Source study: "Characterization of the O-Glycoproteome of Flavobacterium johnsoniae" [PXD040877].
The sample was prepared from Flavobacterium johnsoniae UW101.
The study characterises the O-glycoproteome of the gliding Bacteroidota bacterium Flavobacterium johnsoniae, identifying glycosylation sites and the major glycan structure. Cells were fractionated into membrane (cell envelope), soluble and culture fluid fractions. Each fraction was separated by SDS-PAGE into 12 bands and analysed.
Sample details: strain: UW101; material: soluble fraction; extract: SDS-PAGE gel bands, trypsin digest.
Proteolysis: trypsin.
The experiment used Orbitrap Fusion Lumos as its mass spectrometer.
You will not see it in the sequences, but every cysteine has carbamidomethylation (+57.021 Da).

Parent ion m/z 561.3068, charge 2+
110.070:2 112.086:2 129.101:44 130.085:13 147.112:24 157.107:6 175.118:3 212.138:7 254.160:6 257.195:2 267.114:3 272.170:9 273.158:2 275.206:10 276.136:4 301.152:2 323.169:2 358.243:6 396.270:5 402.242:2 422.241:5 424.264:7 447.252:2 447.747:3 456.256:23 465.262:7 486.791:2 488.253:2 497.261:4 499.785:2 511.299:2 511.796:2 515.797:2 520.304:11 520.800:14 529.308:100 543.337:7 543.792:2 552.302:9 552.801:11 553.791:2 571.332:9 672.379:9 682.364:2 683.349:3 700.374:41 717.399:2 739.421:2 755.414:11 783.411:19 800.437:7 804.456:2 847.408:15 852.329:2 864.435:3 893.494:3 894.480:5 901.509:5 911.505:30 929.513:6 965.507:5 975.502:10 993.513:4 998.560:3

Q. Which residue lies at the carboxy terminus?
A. Lysine (K)

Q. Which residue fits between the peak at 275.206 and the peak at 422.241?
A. The two peaks differ by 147.035; this matches methionine (M) with oxidation, residue mass 147.035.

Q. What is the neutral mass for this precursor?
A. 1120.599 Da, obtained as 2 × (m/z − 1.00728).

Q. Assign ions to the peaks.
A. 147.112 -> y1 +K; 275.206 -> y2 +K; 422.241 -> y3 +M[+15.9949]; 965.507 -> y8; 254.160 -> b2 +RP; 424.264 -> b4 +GI; 571.332 -> b5 +F; 700.374 -> b6 +E; 847.408 -> b7 +M[+15.9949]; 975.502 -> b8 +K; 488.253 -> b8^2; 129.101 -> y1-H2O; 130.085 -> y1-NH3; 257.195 -> y2-H2O; 358.243 -> y3-CH4SO; 804.456 -> y7-CH4SO; 901.509 -> y8-CH4SO; 682.364 -> b6-H2O; 683.349 -> b6-NH3; 783.411 -> b7-CH4SO; 911.505 -> b8-CH4SO; 396.270 -> a4; 543.337 -> a5; 672.379 -> a6; 529.308 -> p-CH4SO^2; 552.302 -> p-H2O^2; 112.086 -> imm. R-NH3; 552.801 -> p-H2O^2 M+1

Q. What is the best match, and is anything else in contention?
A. RPGIFEM[+15.9949]KK
Confidence: confident, 99%

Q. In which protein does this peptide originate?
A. Polysaccharide export protein (Fjoh_0353, A5FN31), residues 328 to 336.

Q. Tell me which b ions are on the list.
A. b2, b4, b5, b6, b7 and b8.